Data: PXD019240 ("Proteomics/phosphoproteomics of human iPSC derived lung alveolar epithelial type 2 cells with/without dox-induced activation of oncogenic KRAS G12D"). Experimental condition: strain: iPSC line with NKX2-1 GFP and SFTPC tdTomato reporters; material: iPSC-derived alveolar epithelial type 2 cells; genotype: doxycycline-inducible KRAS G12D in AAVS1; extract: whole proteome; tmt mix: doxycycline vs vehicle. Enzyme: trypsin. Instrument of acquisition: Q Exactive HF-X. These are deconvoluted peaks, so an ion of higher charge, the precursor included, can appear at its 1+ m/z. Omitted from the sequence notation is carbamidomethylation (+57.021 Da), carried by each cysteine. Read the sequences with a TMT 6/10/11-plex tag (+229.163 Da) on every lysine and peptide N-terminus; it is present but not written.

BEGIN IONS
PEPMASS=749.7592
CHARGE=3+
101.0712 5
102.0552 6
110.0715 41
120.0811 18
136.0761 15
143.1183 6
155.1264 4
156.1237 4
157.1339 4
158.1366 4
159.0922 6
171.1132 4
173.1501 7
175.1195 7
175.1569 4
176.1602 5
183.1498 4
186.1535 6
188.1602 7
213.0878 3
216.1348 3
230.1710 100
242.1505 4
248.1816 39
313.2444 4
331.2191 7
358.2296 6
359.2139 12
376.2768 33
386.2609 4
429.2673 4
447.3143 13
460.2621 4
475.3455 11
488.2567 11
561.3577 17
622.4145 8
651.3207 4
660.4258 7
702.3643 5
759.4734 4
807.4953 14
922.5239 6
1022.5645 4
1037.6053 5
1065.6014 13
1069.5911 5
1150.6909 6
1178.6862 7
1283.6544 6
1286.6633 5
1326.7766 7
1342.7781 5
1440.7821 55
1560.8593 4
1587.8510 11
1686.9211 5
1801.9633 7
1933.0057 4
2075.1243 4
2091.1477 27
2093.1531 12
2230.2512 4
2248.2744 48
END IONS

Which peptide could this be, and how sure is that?
EEYGKLFDFVNAK
Est. probability: 0.99

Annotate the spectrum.
whole tag	230.1710
b8+	1440.7821
y1+	376.2768
immonium F	120.0811
y3+	561.3577
immonium Y	136.0761
y5+	807.4953
b5+	1065.6014
y2+	447.3143
b1+	359.2139
b2+	488.2567
b9+	1587.8510
a1+	331.2191
y4+	660.4258
b6+	1178.6862
y6+	922.5239
immonium E	102.0552
a6+	1150.6909
y7+	1069.5911
b10+	1686.9211
a5+	1037.6053
b3+	651.3207
a2+	460.2621

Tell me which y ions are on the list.
y1, y2, y3, y4, y5, y6 and y7.